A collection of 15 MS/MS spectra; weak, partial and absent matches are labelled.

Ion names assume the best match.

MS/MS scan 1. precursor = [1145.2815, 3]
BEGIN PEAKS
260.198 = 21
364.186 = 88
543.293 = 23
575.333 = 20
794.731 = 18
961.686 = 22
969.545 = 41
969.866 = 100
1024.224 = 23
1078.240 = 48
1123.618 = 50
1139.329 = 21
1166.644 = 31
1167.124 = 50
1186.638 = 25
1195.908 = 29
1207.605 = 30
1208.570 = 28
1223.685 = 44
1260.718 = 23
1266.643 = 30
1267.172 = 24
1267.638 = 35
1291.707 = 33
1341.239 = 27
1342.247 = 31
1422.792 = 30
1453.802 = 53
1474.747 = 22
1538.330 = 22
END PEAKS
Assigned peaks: no ion series assigned
Top candidate: no peptide assigned

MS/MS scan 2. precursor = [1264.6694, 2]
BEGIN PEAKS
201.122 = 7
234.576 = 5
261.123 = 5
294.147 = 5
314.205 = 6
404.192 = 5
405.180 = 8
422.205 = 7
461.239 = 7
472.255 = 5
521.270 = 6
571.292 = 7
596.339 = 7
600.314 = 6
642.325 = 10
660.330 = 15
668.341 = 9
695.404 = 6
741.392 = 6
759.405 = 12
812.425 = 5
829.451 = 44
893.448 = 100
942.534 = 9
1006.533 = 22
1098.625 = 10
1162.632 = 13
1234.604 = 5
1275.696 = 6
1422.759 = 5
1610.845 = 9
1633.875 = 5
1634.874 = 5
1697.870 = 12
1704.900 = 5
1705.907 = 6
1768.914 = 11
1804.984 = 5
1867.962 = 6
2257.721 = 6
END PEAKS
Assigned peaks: 201.122 [b2], 261.123 [LM(ox) internal], 294.147 [y2], 314.205 [b3], 404.192 [y3-H2O], 405.180 [y3-NH3], 422.205 [y3], 461.239 [b4], 472.255 [PQFV internal], 521.270 [y4], 571.292 [b6-H2O], 596.339 [b7-CH4SO], 600.314 [PQFVQ internal], 642.325 [b7-H2O], 660.330 [b7], 668.341 [y5], 695.404 [b8-CH4SO], 741.392 [b8-H2O], 759.405 [b8], 812.425 [b9-H2O], 829.451 [y7-CH4SO], 893.448 [y7], 942.534 [y8-CH4SO], 1006.533 [y8], 1098.625 [y10-CH4SO], 1162.632 [y10], 1234.604 [b13-H2O], 1275.696 [y11], 1610.845 [y14], 1633.875 [y15-CH4SO], 1634.874 [b17], 1697.870 [y15], 1704.900 [y16-CH4SO], 1705.907 [y16-CH4SO isotope], 1768.914 [y16], 1867.962 [y17]
Top candidate: SLLM(ox)AGAVASSTFLGVIPQFVQM(ox)K at M+1
Certainty: confident
Bonds covered: 15 of 23

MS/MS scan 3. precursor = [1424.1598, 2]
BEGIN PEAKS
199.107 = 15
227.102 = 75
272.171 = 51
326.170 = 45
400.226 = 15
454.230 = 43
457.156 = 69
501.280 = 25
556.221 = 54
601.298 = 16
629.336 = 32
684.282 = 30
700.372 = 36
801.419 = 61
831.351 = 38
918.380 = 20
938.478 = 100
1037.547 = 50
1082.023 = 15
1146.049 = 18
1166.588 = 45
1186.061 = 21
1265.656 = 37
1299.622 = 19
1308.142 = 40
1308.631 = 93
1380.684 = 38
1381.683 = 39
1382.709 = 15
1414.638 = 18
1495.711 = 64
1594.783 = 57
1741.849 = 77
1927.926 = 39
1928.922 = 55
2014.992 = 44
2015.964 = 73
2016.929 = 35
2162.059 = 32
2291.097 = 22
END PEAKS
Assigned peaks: no ion series assigned
Top candidate: no reliable match

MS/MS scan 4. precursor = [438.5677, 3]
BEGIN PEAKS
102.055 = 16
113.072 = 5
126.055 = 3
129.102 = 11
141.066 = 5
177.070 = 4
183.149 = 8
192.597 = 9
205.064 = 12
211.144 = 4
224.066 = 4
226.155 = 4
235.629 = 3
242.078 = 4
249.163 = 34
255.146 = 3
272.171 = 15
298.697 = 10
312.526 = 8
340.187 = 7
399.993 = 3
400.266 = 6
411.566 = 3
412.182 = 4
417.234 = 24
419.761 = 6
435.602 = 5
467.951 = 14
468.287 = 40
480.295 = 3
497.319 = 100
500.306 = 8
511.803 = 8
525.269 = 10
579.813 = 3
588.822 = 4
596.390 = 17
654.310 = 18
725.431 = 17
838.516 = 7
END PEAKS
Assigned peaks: 102.055 [imm. E], 141.066 [b2-CH4SO], 177.070 [a2], 183.149 [PL-CO internal], 205.064 [b2], 211.144 [PL internal], 226.155 [PK internal], 249.163 [y4++], 255.146 [y2-NH3], 272.171 [y2], 298.697 [y5++], 340.187 [PLE internal], 400.266 [y3], 412.182 [b5-CH4SO], 417.234 [parent-CH4SO+++], 419.761 [y7++], 468.287 [y8++], 480.295 [y4-NH3], 497.319 [y4], 511.803 [y9++], 525.269 [b6-CH4SO], 596.390 [y5], 654.310 [b7-CH4SO], 725.431 [y6], 838.516 [y7]
Top candidate: M(ox)GSSPLEVPKPR
Certainty: confident
Bonds covered: 9 of 11

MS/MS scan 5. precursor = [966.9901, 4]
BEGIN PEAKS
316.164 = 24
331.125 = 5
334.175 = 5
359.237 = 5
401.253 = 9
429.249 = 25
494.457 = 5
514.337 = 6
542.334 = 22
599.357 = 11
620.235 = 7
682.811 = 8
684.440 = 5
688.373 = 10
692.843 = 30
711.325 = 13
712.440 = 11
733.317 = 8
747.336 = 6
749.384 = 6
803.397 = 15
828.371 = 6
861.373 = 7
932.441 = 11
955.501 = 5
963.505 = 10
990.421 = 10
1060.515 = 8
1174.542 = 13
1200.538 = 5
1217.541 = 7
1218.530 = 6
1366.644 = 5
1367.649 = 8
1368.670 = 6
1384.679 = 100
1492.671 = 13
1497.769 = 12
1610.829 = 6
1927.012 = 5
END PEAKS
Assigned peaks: 316.164 [PAF internal], 331.125 [b3], 334.175 [YLG internal], 359.237 [y3], 429.249 [LPAF internal], 542.334 [PAFLL internal], 620.235 [b6], 688.373 [y6], 692.843 [y12++], 733.317 [b7], 749.384 [y13++], 803.397 [y7], 861.373 [b8], 932.441 [y8], 963.505 [y17++], 990.421 [b9], 1174.542 [y10], 1217.541 [b11], 1218.530 [b11 isotope], 1367.649 [y12-NH3], 1368.670 [y12-NH3 isotope], 1384.679 [y12], 1492.671 [b14], 1497.769 [y13]
Top candidate: NSEAAM(ox)LQELNFGAYLGLPAFLLPLNQEDNTNLAR at M+1
Certainty: confident
Bonds covered: 15 of 34

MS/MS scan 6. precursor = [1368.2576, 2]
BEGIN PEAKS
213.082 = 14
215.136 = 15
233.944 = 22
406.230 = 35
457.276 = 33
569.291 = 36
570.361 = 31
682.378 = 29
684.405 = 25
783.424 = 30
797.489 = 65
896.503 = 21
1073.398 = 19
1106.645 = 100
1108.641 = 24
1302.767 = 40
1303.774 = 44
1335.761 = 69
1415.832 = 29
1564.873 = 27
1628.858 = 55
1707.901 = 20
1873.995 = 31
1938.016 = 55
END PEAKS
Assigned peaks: no ion series assigned
Top candidate: none found

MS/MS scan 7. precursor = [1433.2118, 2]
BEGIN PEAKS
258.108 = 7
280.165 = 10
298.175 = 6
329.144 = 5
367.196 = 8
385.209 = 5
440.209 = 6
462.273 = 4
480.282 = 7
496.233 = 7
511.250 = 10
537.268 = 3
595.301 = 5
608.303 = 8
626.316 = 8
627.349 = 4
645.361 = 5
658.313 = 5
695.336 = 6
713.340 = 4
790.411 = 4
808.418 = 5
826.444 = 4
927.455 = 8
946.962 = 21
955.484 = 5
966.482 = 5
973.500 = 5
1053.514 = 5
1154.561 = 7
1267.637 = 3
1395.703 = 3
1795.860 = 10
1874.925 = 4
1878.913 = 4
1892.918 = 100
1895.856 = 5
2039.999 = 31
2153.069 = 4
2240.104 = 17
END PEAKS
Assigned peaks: no ion series assigned
Top candidate: no peptide assigned

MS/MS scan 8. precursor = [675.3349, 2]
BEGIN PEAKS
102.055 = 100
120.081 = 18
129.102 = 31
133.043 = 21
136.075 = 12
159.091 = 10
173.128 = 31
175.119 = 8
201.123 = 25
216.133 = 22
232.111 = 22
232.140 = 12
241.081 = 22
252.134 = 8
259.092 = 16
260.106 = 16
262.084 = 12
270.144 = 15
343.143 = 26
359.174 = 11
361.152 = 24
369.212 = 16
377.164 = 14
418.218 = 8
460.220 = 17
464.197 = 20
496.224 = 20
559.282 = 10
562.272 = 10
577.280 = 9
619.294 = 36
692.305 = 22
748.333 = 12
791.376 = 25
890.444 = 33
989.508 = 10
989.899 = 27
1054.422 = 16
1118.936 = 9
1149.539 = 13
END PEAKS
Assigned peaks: no ion series assigned
Top candidate: unidentified

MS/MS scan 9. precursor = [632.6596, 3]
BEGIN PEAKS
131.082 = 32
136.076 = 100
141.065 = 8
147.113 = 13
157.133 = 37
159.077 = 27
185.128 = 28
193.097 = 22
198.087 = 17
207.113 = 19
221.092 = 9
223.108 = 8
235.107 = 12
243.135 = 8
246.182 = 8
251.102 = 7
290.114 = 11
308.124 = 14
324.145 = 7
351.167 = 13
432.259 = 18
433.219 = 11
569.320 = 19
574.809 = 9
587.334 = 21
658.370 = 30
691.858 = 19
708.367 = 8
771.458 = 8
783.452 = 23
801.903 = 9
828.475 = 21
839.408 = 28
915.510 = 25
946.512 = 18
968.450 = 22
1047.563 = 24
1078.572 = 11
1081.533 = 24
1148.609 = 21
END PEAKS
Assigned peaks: no ion series assigned
Top candidate: no confident match

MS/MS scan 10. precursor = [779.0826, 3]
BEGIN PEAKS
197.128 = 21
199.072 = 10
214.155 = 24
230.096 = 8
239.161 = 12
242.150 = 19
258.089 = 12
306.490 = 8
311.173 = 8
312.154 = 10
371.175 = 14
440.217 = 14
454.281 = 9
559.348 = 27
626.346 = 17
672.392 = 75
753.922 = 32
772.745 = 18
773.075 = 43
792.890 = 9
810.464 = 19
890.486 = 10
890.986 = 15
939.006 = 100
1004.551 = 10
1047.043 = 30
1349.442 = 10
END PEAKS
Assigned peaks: no ion series assigned
Top candidate: no peptide assigned

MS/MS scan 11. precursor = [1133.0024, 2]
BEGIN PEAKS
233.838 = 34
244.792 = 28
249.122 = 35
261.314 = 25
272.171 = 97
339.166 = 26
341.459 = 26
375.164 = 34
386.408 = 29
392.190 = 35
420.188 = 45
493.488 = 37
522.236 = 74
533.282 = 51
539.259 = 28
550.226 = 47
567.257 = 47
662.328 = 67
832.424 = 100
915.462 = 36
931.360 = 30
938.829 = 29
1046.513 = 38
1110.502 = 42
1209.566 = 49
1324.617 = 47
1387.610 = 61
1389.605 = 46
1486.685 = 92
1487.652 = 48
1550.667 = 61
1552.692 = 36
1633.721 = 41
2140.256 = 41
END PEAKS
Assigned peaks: 249.122 [b2], 272.171 [y2], 392.190 [a4], 420.188 [b4], 533.282 [y4], 539.259 [a5], 550.226 [b5-NH3], 567.257 [b5], 662.328 [y5], 832.424 [y7], 1046.513 [y9-CH4SO], 1110.502 [y9], 1209.566 [y10-CH4SO], 1387.610 [y11], 1486.685 [y12-CH4SO], 1550.667 [y12]
Top candidate: FTGNFFYNYM(ox)MGIEFNPR at M+1
Certainty: tentative
Next best: FTGNFFYNYMM(ox)GIEFNPR at M+1 [tentative]
The peaks do not settle the modification site.

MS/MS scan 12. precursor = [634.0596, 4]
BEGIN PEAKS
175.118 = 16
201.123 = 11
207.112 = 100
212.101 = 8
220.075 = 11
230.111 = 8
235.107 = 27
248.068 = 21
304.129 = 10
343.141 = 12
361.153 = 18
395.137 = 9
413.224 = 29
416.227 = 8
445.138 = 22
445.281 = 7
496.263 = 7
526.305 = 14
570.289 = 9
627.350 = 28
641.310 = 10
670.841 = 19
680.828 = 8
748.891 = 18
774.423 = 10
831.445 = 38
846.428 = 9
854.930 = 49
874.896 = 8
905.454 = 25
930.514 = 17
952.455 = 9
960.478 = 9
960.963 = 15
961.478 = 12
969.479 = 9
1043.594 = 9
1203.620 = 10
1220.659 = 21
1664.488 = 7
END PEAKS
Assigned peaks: 175.118 [y1], 201.123 [SL internal], 212.101 [QT-H2O internal], 220.075 [C(cam)S-CO internal], 230.111 [QT internal], 235.107 [b2], 248.068 [C(cam)S internal], 343.141 [C(cam)SL-H2O internal], 361.153 [C(cam)SL internal], 395.137 [b3], 413.224 [y3], 416.227 [y7++], 526.305 [y4], 570.289 [y15+++], 627.350 [y5], 670.841 [y11++], 748.891 [y13++], 774.423 [y6], 831.445 [y7], 854.930 [y15++], 905.454 [y16++], 930.514 [y8], 960.478 [y17-H2O++], 960.963 [y17-NH3++], 961.478 [y17-NH3++ isotope], 969.479 [y17++], 1043.594 [y9], 1203.620 [y10]
Top candidate: SFC(cam)SLQTPDGVHC(cam)LVGFTLTHR at M+1
Certainty: confident
Bonds covered: 16 of 21

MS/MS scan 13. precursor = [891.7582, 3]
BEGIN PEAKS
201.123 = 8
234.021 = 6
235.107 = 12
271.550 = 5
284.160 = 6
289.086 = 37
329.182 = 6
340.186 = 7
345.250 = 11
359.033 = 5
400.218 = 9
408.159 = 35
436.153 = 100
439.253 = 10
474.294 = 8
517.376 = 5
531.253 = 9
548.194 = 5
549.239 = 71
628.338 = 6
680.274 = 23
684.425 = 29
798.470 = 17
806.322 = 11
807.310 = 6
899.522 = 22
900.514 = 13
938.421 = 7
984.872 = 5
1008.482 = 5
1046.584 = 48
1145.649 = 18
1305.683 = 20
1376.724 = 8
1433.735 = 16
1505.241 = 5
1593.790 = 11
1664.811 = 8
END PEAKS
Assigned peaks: 289.086 [b2], 329.182 [SGLA internal], 340.186 [PLE internal], 345.250 [y3], 408.159 [a3], 436.153 [b3], 439.253 [PLEV internal], 474.294 [y4], 549.239 [b4], 680.274 [b5], 684.425 [y6], 798.470 [y7], 806.322 [b7-H2O], 899.522 [y8], 900.514 [y8 isotope], 1046.584 [y9], 1145.649 [y10], 1305.683 [y11], 1376.724 [y12], 1433.735 [y13], 1593.790 [y14], 1664.811 [y15]
Top candidate: (ac)-MDFLMSGLAAC(cam)GAC(cam)VFTNPLEVVK at M+1
Certainty: confident
Bonds covered: 16 of 23

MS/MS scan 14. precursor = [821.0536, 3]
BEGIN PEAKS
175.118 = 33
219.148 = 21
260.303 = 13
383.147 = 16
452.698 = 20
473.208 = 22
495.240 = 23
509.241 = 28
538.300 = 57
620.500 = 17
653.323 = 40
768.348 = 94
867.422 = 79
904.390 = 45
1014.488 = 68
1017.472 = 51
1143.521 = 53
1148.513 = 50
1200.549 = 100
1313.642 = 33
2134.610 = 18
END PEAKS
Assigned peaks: 175.118 [y1], 473.208 [VPM(ox)E internal], 538.300 [y4], 653.323 [y5], 768.348 [y6], 867.422 [y7], 904.390 [b9], 1014.488 [y8], 1017.472 [b10], 1143.521 [y9], 1148.513 [b11], 1200.549 [y10], 1313.642 [y11]
Top candidate: AGVPM(ox)EVM(ox)GLMLGEFVDDYTVR
Certainty: confident
Bonds covered: 11 of 21

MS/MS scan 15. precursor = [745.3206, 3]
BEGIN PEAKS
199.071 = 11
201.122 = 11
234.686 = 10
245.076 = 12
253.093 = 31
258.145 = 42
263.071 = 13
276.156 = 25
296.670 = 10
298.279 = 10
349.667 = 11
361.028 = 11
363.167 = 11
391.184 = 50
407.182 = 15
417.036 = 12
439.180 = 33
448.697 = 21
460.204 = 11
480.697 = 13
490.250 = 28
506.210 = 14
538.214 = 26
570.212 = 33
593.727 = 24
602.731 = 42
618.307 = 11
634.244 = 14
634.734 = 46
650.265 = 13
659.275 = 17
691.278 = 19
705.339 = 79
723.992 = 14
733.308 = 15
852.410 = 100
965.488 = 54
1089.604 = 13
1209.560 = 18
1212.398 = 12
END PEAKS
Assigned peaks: 245.076 [DE internal], 253.093 [b2], 258.145 [y2-H2O], 263.071 [DM(ox) internal], 276.156 [y2], 363.167 [FSQ internal], 391.184 [y3], 439.180 [b7++], 490.250 [y4], 570.212 [b9++], 618.307 [y5], 634.734 [b10++], 691.278 [b5], 705.339 [y6], 852.410 [y7], 965.488 [y8], 1209.560 [y10]
Top candidate: HDKYM(ox)ADM(ox)DELFSQVDEK at M+1
Certainty: confident
Bonds covered: 12 of 17

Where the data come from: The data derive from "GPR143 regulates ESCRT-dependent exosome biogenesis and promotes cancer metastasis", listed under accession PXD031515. Taxon: Homo sapiens. Measurements were performed with Q Exactive as the instrument.